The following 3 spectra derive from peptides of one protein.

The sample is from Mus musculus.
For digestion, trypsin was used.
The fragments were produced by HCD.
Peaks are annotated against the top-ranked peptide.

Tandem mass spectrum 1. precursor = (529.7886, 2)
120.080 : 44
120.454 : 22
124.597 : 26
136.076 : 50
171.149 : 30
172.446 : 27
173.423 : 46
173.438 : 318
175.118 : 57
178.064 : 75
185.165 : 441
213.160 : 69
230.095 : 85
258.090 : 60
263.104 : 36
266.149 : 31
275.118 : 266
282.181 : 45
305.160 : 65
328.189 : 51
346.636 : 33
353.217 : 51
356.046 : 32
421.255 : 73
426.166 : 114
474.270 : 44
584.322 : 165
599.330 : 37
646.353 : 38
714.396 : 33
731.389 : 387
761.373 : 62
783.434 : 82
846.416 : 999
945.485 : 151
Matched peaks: y1 +R (175.118) | y3 +VF (421.255) | y4 +Y (584.322) | y5 +F (731.389) | y6 +D (846.416) | y7 +V (945.485) | b2 +LV (213.160) | b3 +D (328.189) | y2-NH3 (305.160) | a2 (185.165) | int. DF (263.104) | int. DFY (426.166) | imm. F (120.080) | imm. Y (136.076)
Rank 1: LVDFYVFR, secure, 99%

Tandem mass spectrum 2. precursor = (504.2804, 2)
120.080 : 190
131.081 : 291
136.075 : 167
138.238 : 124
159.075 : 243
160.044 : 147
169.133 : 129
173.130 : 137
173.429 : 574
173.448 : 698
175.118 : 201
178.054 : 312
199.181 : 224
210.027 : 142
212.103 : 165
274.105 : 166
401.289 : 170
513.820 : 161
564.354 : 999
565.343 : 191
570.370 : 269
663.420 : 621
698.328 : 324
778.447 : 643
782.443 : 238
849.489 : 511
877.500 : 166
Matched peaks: y1 +R (175.118) | y3 +IL (401.289) | y4 +Y (564.354) | y5 +V (663.420) | y6 +D (778.447) | y7 +A (849.489) | b2 +AS (159.075) | b3-H2O (212.103) | a2 (131.081) | int. SAD (274.105) | imm. Y (136.075)
Rank 1: ASADVYILR, secure, 99%

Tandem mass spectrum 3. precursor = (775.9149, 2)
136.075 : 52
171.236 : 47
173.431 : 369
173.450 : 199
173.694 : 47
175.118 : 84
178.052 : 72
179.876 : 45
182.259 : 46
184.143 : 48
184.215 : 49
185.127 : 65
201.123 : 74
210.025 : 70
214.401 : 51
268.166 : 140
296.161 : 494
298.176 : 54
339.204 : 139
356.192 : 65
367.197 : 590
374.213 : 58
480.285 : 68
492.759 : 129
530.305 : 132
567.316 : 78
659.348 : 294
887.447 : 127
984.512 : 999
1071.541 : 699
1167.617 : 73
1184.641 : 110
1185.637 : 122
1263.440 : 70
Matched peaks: y1 +R (175.118) | y5 (530.305) | y6 +E (659.348) | y8 +LD (887.447) | y9 +P (984.512) | y9++ (492.759) | y10 +S (1071.541) | y11 +L (1184.641) | b3 +[-17.0265]-QAL (296.161) | b4 +A (367.197) | b5 +L (480.285) | b6 +S (567.316) | a3 (268.166) | a4 (339.204) | int. AL (185.127) | int. LS (201.123) | int. LSP (298.176) | int. GANL (356.192) | y11 M+1 (1185.637)
Rank 1: [-17.0265]-QALALSPLDEGANLR, secure, 99%

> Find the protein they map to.
Tetratricopeptide repeat protein 16 (Ttc16, Q8C1F5).

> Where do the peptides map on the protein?
LVDFYVFR (51-58), ASADVYILR (159-167), QALALSPLDEGANLR (347-361).

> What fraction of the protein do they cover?
They cover 32 of 767 residues (4%).